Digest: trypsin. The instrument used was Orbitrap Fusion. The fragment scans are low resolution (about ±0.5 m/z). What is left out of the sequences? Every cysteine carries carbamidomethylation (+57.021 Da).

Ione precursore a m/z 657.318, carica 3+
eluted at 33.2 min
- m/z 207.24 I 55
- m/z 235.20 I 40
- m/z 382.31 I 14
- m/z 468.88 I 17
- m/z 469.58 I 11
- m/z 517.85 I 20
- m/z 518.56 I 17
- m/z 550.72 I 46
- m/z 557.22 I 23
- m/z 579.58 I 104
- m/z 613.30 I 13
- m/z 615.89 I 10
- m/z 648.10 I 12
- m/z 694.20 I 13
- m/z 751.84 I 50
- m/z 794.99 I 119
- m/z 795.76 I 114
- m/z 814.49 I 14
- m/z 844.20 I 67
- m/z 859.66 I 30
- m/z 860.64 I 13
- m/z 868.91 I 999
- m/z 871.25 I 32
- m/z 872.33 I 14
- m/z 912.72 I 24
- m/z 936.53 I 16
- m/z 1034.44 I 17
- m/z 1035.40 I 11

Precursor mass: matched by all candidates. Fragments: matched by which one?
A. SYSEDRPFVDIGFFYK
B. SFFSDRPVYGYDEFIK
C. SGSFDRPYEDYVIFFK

B fits best. Matching the b and y ions to the spectrum gives 2 for A, 15 for B and 1 for C.

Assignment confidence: secure, 99%
Fragment ions:
207.24  a2
235.20  b2
517.85  y8 2+
550.72  b9 2+
751.84  y12 2+
794.99  y13 2+
859.66  y14-H2O 2+
868.91  y14 2+
871.25  y7
872.33  y7 isotope
912.72  b15 2+
936.53  b8